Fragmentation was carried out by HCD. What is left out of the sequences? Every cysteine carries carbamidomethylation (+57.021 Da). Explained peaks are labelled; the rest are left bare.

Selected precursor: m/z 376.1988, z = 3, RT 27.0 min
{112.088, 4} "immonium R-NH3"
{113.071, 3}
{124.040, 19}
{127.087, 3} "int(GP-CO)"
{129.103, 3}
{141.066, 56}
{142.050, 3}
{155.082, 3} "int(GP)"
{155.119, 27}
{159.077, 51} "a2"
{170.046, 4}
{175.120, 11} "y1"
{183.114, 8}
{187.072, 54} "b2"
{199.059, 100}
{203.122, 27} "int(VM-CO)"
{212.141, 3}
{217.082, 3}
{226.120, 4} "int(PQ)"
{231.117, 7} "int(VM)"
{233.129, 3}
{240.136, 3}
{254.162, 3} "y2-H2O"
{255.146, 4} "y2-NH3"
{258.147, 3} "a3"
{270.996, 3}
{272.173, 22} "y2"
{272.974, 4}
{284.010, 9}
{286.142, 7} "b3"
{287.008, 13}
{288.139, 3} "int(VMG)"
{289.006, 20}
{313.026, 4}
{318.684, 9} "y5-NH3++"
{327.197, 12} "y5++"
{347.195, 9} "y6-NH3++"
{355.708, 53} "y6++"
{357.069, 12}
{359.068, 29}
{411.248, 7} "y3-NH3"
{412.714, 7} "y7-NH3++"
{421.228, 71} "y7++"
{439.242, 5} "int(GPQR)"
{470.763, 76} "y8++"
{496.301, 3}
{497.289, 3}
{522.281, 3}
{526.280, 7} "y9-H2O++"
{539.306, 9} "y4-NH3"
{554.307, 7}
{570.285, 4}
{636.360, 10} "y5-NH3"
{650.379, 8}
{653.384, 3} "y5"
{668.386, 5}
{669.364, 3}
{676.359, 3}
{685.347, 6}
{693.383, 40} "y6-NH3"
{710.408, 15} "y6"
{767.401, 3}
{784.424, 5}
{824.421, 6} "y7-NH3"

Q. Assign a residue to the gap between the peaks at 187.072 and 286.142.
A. The gap equals 99.070 and corresponds to valine (V), which has a residue mass of 99.068.

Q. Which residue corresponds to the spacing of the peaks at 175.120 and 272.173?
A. Gap 97.053: proline (P), residue mass 97.053.

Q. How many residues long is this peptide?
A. The peptide has 10 residues.

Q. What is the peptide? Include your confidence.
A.
#1 GEVMGPQRPR, probability 99%

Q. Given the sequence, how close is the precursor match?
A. The calculated m/z comes out at 376.1977, for an error of +2.9 ppm.

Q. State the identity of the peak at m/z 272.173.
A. The ion y2 gives the peak at m/z 272.173; it corresponds to the last 2 residues (PR), charge 1+.

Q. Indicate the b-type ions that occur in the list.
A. b2 and b3.